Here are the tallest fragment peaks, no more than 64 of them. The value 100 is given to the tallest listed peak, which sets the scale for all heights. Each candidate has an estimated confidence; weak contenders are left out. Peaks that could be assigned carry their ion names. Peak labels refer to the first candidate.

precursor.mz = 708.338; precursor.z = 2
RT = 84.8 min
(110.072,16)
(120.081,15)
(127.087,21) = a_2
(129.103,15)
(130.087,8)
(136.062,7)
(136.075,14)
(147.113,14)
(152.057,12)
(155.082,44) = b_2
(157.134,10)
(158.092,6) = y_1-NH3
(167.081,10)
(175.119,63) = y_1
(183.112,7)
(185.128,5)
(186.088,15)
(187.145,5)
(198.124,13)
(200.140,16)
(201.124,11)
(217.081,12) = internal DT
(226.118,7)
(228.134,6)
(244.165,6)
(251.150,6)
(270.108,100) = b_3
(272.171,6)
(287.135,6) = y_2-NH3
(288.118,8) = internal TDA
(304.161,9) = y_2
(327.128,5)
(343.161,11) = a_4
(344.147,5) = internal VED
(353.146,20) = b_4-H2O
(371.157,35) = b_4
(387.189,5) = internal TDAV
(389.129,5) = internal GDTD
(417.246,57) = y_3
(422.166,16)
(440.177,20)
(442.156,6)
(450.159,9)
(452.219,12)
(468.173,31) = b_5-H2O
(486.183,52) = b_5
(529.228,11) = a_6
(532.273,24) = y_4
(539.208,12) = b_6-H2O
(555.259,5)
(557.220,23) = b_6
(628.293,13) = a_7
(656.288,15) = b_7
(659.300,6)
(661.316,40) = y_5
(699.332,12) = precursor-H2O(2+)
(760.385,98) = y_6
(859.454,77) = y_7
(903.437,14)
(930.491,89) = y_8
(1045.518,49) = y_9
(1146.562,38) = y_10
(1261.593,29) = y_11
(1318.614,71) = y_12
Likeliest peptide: PGDTDAVVEDIER
Assignment confidence: 0.99
PTMs: none
Monoisotopic mass: 1414.6576 Da
Matched intensity: 77%
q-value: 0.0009
Stretches of unproven order: none

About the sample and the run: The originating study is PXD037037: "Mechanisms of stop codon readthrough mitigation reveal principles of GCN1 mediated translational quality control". Species in the dataset: Caenorhabditis elegans and Homo sapiens. Protease for the digest: trypsin. Data were collected with HCD fragmentation on Q Exactive HF.